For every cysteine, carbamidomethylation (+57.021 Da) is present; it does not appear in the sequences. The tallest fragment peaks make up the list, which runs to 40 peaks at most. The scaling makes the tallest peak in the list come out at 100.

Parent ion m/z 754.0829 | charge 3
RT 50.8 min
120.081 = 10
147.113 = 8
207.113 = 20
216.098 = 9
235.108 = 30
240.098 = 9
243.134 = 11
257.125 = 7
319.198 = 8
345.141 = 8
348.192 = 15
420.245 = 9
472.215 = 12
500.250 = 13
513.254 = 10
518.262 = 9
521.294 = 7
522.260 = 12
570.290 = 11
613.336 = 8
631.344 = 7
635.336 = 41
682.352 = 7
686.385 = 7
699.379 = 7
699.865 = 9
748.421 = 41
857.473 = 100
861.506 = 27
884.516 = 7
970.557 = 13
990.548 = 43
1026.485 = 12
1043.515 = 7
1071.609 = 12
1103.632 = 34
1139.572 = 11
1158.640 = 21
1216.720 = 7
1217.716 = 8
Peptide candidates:
#1 QQSKKVSQ[Deamidated]EILELLNTTTAK (very low)
#2 Q[Deamidated]QSKKVSQEILELLNTTTAK (very low)
#3 QQ[Deamidated]SKKVSQEILELLNTTTAK (very low)
#4 QQSKKVSQEILELLNTTTAK as its M+1 isotope (very low)
Protein: N(6)-adenosine-methyltransferase catalytic subunit METTL3 (METTL3, Q86U44)
Protein positions: 237-256
Taxon: Homo sapiens
Observed mass: 2259.227 Da
Labelled peaks (best match):
147.113: y1
240.098: b2-NH3
257.125: b2
319.198: y3
420.245: y4
521.294: y5
635.336: y6
748.421: y7
861.506: y8
990.548: y9
1103.632: y10
1216.720: y11
1217.716: y11 iso1
Probable co-eluting peptide: SFLSTLPGQSLIDK, 2+, precursor 753.42. Ions: b2 235.108, b3 348.192, y8 857.473, y9 970.557, y10 1071.609, y11 1158.640

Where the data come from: Sample species: Homo sapiens. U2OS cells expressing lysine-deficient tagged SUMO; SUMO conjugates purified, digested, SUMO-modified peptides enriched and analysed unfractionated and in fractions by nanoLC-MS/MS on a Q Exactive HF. The sample: strain: U2OS; material: cells; method: Q Exactive HF; fraction: F5. Fragmentation used: HCD.